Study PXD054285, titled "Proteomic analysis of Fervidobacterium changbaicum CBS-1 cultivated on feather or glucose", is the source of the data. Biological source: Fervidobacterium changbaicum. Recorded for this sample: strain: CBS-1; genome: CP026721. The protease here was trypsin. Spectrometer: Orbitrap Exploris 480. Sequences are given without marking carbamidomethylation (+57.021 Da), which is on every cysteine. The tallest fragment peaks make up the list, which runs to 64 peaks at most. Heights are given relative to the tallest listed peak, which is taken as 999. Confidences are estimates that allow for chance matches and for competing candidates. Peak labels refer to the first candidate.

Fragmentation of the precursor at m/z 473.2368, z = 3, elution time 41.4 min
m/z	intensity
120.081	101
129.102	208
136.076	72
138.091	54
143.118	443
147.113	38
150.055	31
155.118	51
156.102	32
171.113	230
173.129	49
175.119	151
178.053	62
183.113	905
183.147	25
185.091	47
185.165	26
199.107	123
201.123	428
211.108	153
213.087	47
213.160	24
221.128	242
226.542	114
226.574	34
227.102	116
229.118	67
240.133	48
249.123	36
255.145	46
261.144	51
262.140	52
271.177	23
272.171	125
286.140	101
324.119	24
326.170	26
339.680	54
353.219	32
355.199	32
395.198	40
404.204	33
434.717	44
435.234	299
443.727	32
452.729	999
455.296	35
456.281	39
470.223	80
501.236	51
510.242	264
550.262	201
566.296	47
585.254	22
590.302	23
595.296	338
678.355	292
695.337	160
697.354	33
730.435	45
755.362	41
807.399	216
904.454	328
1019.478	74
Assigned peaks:
- 175.12: y1 +R
- 272.17: y2 +P
- 435.23: y3 +Y
- 550.26: y4 +D
- 678.36: y5 +K
- 339.68: y5^2
- 807.40: y6 +E
- 404.20: y6^2
- 904.45: y7 +P
- 452.73: y7^2
- 1019.48: y8 +D
- 510.24: y8^2
- 595.30: y10^2 +GL
- 229.12: b2 +EV
- 286.14: b3 +G
- 255.15: y2-NH3
- 395.20: y6-H2O^2
- 443.73: y7-H2O^2
- 501.24: y8-H2O^2
- 211.11: b2-H2O
- 201.12: a2
- 143.12: internal GL-CO
- 171.11: internal GL
- 185.09: internal DP-CO
- 199.11: internal PE-CO
- 213.09: internal DP
- 227.10: internal PE
- 326.17: internal LDP
- 355.20: internal PEK
- 470.22: internal DPEK
- 136.08: immonium Y
Interpretation: EVGLDPEKDYPR (prob. 99%)
Elemental formula: C62H96N16O22
Theoretical neutral mass: 1416.6885 Da
Bonds covered: 10 of 11
Source protein: ABC transporter substrate-binding protein (CBS1_05560, A0ABX5QRY7)
Protein's organism: Fervidobacterium changbaicum
Neutral mass: 1416.689 Da
Order taken from the database: E1-V2